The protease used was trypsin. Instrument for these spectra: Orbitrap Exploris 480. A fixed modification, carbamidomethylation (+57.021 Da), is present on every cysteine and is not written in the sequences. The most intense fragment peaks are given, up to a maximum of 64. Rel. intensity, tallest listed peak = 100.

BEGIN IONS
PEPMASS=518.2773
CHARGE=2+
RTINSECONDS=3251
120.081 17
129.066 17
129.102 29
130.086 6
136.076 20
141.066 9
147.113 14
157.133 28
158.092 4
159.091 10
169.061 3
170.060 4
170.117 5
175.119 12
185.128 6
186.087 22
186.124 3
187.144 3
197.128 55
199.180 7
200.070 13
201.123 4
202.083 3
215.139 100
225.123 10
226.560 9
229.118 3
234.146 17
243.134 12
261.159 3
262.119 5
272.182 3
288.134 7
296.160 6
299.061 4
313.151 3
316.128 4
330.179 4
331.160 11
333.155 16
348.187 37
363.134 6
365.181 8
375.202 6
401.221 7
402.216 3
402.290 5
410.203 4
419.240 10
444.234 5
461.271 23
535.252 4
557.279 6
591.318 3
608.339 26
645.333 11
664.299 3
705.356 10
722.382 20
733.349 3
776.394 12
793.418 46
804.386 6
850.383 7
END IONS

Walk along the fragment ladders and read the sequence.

The precursor ion at m/z 518.2773 carries charge 2+, so its neutral mass is 1034.540 Da.

y ladder, starting at 19.018 for water plus a proton, read from the C-terminus:
y1 147.113: +128.095 = K
y2 234.146: +87.033 = S
y3 348.187: +114.041 = N
y4 461.271: +113.084 = L/I
y5 608.339: +147.068 = F
y6 722.382: +114.043 = N
y7 793.418: +71.036 = A
Last y -> MH+ (whole peptide): 242.13 = a gap (could be E + L/I, or K + N, in either order)

What the steps support is <242.13>ANFLNSK; they leave the rest open. I and L are not distinguished.

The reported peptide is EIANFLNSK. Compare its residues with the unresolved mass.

- EI: calculated 242.127, observed 242.13
Whole peptide: calculated 1034.540 Da, measured 1034.540.

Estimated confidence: 99%
Labelled peaks:
m/z 120.08: immonium F
m/z 129.10: y1-H2O
m/z 130.09: y1-NH3
m/z 147.11: y1
m/z 157.13: IA-CO internal
m/z 158.09: AN-CO internal
m/z 185.13: IA internal
m/z 186.09: AN internal
m/z 202.08: NS internal
m/z 215.14: a2
m/z 225.12: b2-H2O
m/z 234.15: y2
m/z 243.13: b2
m/z 261.16: FL internal
m/z 262.12: NF internal
m/z 296.16: b3-H2O
m/z 330.18: y3-H2O
m/z 331.16: y3-NH3
m/z 333.16: ANF internal
m/z 348.19: y3
m/z 375.20: NFL internal
m/z 410.20: b4-H2O
m/z 461.27: y4
m/z 591.32: y5-NH3
m/z 608.34: y5
m/z 705.36: y6-NH3
m/z 722.38: y6
m/z 776.39: y7-NH3
m/z 793.42: y7